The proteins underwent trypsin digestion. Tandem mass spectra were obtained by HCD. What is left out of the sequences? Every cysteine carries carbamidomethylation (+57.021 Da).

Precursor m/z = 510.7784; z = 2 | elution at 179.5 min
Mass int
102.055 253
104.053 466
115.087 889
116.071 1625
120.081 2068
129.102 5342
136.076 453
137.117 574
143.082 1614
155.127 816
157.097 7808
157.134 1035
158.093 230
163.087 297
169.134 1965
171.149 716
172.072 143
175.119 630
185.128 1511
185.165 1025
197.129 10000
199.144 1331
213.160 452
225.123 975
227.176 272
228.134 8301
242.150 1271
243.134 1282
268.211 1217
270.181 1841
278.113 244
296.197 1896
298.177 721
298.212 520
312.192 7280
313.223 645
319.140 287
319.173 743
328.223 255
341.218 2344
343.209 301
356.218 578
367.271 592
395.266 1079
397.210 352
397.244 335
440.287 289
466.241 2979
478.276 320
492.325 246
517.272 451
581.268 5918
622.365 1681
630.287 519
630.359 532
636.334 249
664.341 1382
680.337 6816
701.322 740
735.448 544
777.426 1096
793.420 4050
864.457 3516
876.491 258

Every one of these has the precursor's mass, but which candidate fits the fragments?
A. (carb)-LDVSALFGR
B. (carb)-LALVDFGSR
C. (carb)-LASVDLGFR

B = (carb)-LALVDFGSR.

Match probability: 0.99
Ion assignments: 175.119 y1+, 319.173 y3+, 466.241 y4+, 581.268 y5+, 680.337 y6+, 793.420 y7+, 397.210 y7++, 864.457 y8+, 157.097 b1+, 228.134 b2+, 341.218 b3+, 440.287 b4+, 158.093 y1-NH3+, 129.102 a1+, 313.223 a3+, 157.134 internal AL-CO, 185.128 internal AL, 185.165 internal LV-CO, 213.160 internal LV, 120.081 immonium F